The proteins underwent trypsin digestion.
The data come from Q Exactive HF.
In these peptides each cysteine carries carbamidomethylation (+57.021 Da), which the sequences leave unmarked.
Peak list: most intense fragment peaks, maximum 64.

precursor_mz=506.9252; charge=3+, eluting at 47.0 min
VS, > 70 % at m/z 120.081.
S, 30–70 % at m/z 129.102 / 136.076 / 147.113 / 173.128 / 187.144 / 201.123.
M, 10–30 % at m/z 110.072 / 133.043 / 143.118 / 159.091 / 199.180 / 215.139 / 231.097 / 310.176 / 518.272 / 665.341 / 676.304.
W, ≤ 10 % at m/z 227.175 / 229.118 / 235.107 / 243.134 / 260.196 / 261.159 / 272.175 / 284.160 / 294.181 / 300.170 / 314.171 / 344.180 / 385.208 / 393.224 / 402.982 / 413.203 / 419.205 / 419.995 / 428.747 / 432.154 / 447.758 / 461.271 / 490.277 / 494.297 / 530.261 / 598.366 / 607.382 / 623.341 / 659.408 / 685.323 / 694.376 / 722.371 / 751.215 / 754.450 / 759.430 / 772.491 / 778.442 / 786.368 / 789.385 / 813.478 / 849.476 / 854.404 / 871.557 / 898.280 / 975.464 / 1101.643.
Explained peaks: y1 +K at 147.113, y2 +Y at 310.176, y6 at 676.304, y7 +L at 789.385, y8 +W at 975.464, b2 +SI at 201.123, y1-H2O at 129.102, b3-H2O at 284.160, b4-H2O at 413.203, a2 at 173.128, internal ITE at 344.180, internal TELW at 530.261, imm(H) at 110.072, imm(Y) at 136.076, imm(W) at 159.091
Shortlist:
- SITELWLGGDHYK, probability 99%
Mods: none
Theoretical neutral mass: 1517.7514 Da
Mass error: +1.5 ppm
Share of listed intensity explained: 44%
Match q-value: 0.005